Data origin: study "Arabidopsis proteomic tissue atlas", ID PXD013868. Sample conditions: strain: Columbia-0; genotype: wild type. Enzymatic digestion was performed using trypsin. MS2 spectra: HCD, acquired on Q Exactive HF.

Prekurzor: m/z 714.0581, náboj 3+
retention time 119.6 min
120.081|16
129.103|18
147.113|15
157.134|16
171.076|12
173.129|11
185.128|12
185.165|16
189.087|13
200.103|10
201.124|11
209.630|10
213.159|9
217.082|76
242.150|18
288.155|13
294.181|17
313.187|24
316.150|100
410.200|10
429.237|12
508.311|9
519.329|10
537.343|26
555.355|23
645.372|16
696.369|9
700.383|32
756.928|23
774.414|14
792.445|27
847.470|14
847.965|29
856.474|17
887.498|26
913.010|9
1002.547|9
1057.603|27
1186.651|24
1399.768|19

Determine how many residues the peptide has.
The peptide has 20 residues.

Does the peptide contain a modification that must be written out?
No.

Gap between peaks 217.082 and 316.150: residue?
With a residue mass of 99.068, valine (V) matches the gap of 99.068.

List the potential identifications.
1. TDVIQALGGVEGILEHTLFK - very strong

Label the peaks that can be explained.
Imm-F at 120.081 | y1-H2O at 129.103 | y1 at 147.113 | int. AL-CO at 157.134 | int. AL at 185.128 | int. VI-CO at 185.165 | a2 at 189.087 | int. QA at 200.103 | int. VI at 213.159 | b2 at 217.082 | int. IQ at 242.150 | a3 at 288.155 | y2 at 294.181 | int. IQA at 313.187 | b3 at 316.150 | b4 at 429.237 | y4 at 508.311 | y5 at 645.372 | y13 2+ at 700.383 | y14 2+ at 756.928 | y6 at 774.414 | y15 2+ at 792.445 | y16-H2O 2+ at 847.470 | y16-NH3 2+ at 847.965 | y16 2+ at 856.474 | y7 at 887.498 | y17 2+ at 913.010 | y9 at 1057.603 | y10 at 1186.651 | y13 at 1399.768

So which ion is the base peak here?
m/z 316.150: b3, the first 3 residues (TDV), charge 1+.

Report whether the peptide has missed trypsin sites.
No.